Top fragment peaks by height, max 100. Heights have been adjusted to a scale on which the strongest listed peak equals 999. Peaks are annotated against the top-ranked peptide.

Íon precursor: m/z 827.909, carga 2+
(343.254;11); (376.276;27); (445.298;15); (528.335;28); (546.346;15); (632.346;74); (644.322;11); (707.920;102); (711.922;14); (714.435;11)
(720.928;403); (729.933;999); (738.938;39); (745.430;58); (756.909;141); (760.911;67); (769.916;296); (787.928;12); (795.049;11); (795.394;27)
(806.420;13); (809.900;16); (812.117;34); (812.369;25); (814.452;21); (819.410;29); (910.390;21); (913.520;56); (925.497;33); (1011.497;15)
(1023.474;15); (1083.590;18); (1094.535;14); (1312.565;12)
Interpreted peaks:
343.254  b1
376.276  y1
445.298  y2-H3PO4
546.346  y3-H3PO4
632.346  b4
644.322  y3
745.430  b5
814.452  b6-H3PO4
910.390  y5
913.520  b7-H3PO4
925.497  y6-H3PO4
1011.497  b7
1023.474  y6
1094.535  b8-H2O
1312.565  y9
Best hit: [+229.1629]-ISSDIS[+79.9663]VTS[+79.9663]K[+229.1629]
How sure: favoured
Competing matches: [+229.1629]-ISSDIS[+79.9663]VT[+79.9663]SK[+229.1629] (outside chance)
The peaks do not settle the modification site.
Protein: Uncharacterized protein (PF3D7_1207000, Q8I5X5)
Location: 78-87
Measured neutral mass: 1653.803 Da

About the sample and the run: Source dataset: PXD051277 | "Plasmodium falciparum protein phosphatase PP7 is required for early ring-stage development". Sample: Plasmodium falciparum 3D7. Sample details: strain: 3D7 DiCre PP7-HA:loxP; material: schizonts (saponin-lysed parasite pellet); medium: RPMI 1640 with Albumax II in human erythrocytes; extract: SMOAC phosphopeptide enrichment, basic reversed-phase fractionation; tmt channels: vehicle (DMSO) vs rapamycin-induced PP7 disruption, 5 each; fraction: fraction 4. Enzyme: trypsin. The measurements used Orbitrap Eclipse as the mass spectrometer and CID for fragmentation.